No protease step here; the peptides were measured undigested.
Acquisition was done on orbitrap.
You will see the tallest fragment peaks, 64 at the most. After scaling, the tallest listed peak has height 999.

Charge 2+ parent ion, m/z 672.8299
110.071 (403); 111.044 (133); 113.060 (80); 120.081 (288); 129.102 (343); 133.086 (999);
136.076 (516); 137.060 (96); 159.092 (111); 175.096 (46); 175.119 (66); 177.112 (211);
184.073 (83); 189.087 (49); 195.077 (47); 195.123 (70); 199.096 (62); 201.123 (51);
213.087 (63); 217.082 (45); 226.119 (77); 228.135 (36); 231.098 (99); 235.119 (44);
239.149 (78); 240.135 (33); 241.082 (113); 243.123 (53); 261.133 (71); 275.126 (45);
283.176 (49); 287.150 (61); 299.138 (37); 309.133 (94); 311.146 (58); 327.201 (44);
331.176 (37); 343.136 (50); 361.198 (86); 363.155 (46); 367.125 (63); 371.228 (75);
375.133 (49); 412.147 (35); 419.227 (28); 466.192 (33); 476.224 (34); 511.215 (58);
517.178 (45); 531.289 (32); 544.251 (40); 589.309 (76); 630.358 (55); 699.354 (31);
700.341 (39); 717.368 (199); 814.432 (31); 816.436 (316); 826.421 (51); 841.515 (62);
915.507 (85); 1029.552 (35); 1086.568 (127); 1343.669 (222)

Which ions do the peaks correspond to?
  361.198 y2+
  476.224 y3+
  589.309 y4+
  717.368 y5+
  816.436 y6+
  915.507 y7+
  1029.552 y8+
  1086.568 y9+
  699.354 y5-H2O+
  700.341 y5-NH3+
  241.082 b2-H2O+
  412.147 b4-H2O+
  511.215 b5-H2O+
  231.098 a2+
  327.201 VVQ internal
  159.092 immonium W

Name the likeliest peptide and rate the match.
EEGNVVQLDRW
Reliability: 0.99

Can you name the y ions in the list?
y2, y3, y4, y5, y6, y7, y8 and y9.

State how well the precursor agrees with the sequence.
By calculation the m/z is 672.8308, which means an error of -1.3 ppm.

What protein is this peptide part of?
Diacylglycerol kinase zeta (DGKZ, Q13574), residues 409 to 419.